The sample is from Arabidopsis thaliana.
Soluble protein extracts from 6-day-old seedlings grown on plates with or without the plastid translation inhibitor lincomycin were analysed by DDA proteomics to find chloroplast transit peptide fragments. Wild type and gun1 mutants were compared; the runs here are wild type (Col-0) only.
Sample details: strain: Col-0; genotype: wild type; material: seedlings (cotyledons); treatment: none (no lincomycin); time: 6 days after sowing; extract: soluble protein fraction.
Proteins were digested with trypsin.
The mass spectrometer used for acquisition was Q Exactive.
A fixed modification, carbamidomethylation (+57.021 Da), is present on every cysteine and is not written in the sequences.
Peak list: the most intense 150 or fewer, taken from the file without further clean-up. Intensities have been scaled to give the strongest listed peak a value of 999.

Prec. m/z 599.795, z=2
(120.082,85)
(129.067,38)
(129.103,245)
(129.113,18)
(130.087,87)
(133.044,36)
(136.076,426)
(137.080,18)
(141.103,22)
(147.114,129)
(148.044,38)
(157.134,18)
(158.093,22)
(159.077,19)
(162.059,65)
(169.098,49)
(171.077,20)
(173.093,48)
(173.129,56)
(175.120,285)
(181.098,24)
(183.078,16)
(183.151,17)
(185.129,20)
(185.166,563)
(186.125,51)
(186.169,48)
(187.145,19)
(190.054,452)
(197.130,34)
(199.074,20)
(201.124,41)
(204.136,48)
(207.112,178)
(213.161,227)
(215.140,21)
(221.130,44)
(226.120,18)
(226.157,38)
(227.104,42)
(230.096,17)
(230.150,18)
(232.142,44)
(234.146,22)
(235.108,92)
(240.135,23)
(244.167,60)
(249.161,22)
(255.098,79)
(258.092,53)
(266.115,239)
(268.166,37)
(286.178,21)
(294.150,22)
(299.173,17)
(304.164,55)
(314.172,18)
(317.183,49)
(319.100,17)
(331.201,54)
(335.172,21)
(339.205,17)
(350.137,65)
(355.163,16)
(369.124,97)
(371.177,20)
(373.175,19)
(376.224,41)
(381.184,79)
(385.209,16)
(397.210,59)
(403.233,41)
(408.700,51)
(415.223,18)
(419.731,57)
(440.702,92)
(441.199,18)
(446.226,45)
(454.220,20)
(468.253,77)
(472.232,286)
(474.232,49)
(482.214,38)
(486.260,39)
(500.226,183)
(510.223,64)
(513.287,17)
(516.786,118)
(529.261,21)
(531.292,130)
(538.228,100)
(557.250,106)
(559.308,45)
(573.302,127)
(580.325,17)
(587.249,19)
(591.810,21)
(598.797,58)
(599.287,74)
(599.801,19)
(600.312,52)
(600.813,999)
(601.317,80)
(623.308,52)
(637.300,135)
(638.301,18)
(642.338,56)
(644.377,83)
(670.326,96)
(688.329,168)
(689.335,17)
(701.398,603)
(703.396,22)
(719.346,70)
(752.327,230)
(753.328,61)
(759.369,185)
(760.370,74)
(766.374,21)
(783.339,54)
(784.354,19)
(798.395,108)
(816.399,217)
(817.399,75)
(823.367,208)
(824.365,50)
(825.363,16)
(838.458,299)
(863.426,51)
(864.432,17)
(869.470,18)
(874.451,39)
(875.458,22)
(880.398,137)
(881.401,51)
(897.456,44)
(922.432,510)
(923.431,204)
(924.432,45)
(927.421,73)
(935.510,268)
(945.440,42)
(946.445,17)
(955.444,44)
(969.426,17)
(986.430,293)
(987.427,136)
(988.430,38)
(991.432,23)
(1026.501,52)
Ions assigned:
175.12 → y1+
304.16 → y2+
538.23 → y4+
637.30 → y5+
752.33 → y6+
823.37 → y7+
986.43 → y8+
213.16 → b2+
376.22 → b3+
158.09 → y1-NH3+
474.23 → y4-CH4SO+
573.30 → y5-CH4SO+
688.33 → y6-CH4SO+
759.37 → y7-CH4SO+
922.43 → y8-CH4SO+
185.17 → a2+
350.14 → internal YAD
373.18 → internal ADVS
129.11 → imm R
136.08 → imm Y
137.08 → imm Y 13C
186.17 → a2+ 13C
638.30 → y5+ 13C
689.34 → y6-CH4SO+ 13C
753.33 → y6+ 13C
760.37 → y7-CH4SO+ 13C
824.37 → y7+ 13C
825.36 → y7+ 13C2
923.43 → y8-CH4SO+ 13C
924.43 → y8-CH4SO+ 13C2
987.43 → y8+ 13C
988.43 → y8+ 13C2
Candidates:
#1 VIYADVSM(ox)ER - 0.99
Chemical formula: C51H83N13O18S; Intensity explained: 34%; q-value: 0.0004